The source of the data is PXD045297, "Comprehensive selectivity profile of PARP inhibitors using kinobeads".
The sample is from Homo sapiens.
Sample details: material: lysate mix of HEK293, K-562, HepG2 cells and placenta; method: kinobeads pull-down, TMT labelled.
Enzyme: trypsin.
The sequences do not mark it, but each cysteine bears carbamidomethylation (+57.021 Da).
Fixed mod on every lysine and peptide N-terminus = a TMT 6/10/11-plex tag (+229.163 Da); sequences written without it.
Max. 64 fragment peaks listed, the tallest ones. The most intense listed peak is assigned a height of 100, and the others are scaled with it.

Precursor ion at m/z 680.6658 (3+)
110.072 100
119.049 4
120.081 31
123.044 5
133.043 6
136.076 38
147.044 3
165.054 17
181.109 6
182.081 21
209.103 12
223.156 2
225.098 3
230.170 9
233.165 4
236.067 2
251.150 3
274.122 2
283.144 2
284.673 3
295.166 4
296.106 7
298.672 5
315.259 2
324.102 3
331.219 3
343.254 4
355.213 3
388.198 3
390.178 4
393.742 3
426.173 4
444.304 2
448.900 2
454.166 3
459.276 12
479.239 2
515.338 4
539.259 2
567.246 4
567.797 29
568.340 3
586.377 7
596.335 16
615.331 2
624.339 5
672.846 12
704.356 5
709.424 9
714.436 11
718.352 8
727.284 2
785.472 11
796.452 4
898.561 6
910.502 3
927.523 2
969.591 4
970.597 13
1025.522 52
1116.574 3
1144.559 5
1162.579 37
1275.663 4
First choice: TQHLSNDHICYFLY
Probability: 99%
Next best: none
PTMs: only the fixed ones | Molecular formula: C90[13C]4H135N22[15N]O26S | Mass error: -0.9 ppm | Explained intensity: 64% | From protein: Mitogen-activated protein kinase 1 (MAPK1, P28482) | Location: 118-131 | Taxon: Homo sapiens | Neutral mass: 2038.976 Da | Residues the ladder does not order: Y11-F12
Peaks accounted for:
110.072 → H immonium
120.081 → F immonium
133.043 → C(cam) immonium
136.076 → Y immonium
182.081 → y1
223.156 → int(HL-CO)
230.170 → intact tag
251.150 → int(HL)
274.122 → int(IC)
295.166 → y2
296.106 → int(CY-CO)
298.672 → b3++
324.102 → int(CY)
331.219 → b1
355.213 → b4++
454.166 → int(SNDH)
459.276 → b2
568.340 → a3
596.335 → b3
709.424 → b4
718.352 → b10++
796.452 → b5
910.502 → b6
1025.522 → b7
1162.579 → b8
1275.663 → b9